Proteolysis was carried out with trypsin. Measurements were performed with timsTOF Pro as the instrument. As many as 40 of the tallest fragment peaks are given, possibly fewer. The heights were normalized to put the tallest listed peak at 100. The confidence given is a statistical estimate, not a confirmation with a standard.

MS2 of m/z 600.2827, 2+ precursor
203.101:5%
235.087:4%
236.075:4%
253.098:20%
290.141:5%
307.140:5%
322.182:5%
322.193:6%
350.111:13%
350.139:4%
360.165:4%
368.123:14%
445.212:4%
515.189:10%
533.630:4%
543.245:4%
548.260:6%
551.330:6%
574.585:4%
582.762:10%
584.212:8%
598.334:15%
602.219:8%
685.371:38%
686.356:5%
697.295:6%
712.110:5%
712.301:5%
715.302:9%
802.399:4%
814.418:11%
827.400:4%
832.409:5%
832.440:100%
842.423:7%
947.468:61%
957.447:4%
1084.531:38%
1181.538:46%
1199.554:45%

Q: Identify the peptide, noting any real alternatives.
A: DHDFSLYFR
Assignment confidence: confident

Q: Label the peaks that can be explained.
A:
  235.087 b2-H2O+
  253.098 b2+
  322.182 y2+
  350.111 b3-H2O+
  350.139 internal DFS
  368.123 b3+
  515.189 b4+
  584.212 b5-H2O+
  598.334 y4+
  602.219 b5+
  685.371 y5+
  697.295 b6-H2O+
  715.302 b6+
  814.418 y6-H2O+
  832.440 y6+
  947.468 y7+
  1084.531 y8+
  1199.554 parent+

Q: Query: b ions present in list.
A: b2, b3, b4, b5 and b6.

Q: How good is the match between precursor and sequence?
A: A theoretical m/z of 600.2776 puts the error at +8.4 ppm.

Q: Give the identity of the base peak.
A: The signal at m/z 832.440 is annotated y6+: the last 6 residues (FSLYFR), charge 1+.

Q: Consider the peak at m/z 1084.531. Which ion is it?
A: It is y8+ at m/z 1084.531: the last 8 residues (HDFSLYFR), charge 1+.